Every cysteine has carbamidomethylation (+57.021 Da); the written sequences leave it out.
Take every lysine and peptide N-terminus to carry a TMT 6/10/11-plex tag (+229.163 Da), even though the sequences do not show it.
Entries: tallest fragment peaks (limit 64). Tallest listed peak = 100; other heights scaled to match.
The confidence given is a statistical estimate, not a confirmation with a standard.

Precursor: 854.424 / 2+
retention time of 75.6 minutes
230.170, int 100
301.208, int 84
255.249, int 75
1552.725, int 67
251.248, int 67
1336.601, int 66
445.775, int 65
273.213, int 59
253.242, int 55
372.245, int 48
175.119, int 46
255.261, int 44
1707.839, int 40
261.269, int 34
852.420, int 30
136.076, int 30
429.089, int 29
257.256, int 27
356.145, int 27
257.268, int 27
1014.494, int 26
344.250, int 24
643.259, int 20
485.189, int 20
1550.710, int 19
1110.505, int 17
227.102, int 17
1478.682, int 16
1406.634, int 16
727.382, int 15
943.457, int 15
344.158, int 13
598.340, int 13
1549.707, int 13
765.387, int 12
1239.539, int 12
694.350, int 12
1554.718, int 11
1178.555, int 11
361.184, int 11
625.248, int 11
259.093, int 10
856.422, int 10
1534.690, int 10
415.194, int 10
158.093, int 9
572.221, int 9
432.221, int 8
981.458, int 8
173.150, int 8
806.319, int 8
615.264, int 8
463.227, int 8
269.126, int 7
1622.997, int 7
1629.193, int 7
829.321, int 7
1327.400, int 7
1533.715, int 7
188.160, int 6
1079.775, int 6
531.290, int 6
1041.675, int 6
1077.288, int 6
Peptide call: AAPEEESAYVAGER
Posterior probability: 99%
Elemental formula: C70[13C]4H115N18[15N]O27
Theoretical neutral mass: 1706.8314 Da
Intensity explained: 53%
Protein: NSFL1 cofactor p47 (A0A3Q2E0T4)
Residues: 159-172
Precursor neutral mass: 1706.833 Da
Specificity: one end was not made by the enzyme
Marked peaks:
* 230.170 = intact tag
* 301.208 = b1
* 1336.601 = y12
* 273.213 = a1
* 372.245 = b2
* 175.119 = y1
* 1707.839 = prec
* 852.420 = y8
* 136.076 = immonium Y
* 356.145 = internal PEE
* 1014.494 = b8
* 344.250 = a2
* 643.259 = internal PEEESA
* 485.189 = internal PEEE
* 1110.505 = y10
* 727.382 = b5
* 943.457 = b7
* 344.158 = y3-NH3
* 598.340 = b4
* 765.387 = y7
* 1239.539 = y11
* 694.350 = y6
* 361.184 = y3
* 856.422 = b6
* 415.194 = y4-NH3
* 158.093 = y1-NH3
* 572.221 = internal PEEES
* 432.221 = y4
* 981.458 = y9
* 1533.715 = b13
* 531.290 = y5

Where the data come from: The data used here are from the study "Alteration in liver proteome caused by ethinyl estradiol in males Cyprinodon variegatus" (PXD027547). Taxon: Cyprinodon variegatus. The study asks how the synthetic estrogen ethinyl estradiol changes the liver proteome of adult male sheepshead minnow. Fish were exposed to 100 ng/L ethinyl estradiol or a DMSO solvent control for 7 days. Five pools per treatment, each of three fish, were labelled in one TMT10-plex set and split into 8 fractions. The digesting enzyme was trypsin. Instrument used: LTQ Orbitrap Elite.